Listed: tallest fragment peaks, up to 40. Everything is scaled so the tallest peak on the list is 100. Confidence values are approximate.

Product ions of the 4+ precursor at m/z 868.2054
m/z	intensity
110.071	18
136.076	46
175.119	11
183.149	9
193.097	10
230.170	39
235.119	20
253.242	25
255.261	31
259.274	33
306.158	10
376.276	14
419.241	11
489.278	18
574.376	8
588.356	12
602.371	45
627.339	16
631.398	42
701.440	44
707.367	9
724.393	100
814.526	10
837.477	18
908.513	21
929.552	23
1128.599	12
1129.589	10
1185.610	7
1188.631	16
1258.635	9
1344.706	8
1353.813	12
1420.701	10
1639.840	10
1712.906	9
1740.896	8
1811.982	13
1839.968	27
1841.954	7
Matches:
  (+229.16)-TTGIVLDSGDGVTH(+57.02)TVPIYEGYALPHAIMR	likely
Precursor neutral mass: 3468.792 Da
Marked peaks: 175.119 -> y1 +R, 306.158 -> y2 +M, 419.241 -> y3 +I, 627.339 -> y5 +HA, 724.393 -> y6 +P, 837.477 -> y7 +L, 908.513 -> y8 +A, 1128.599 -> y10 +GY, 1420.701 -> y12 +YE, 602.371 -> b4, 701.440 -> b5 +V, 814.526 -> b6 +L, 929.552 -> b7 +D, 1188.631 -> b10 +SGD, 1639.840 -> b14, 1740.896 -> b15 +T, 1839.968 -> b16 +V, 707.367 -> y6-NH3, 574.376 -> a4, 1712.906 -> a15, 235.119 -> int PH, 110.071 -> immonium H, 136.076 -> immonium Y, 230.170 -> whole tag

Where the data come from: The sample derives from Mytilus galloprovincialis. Sample conditions: run type: fraction series; material: gills; mixed conditions: control, solvent control (acetone) and TDCPP 10 µg/L at 7 and 28 days; extract: high pH reversed-phase peptide fraction; fraction: fraction 5. Enzyme: trypsin. Acquired on LTQ Orbitrap Elite.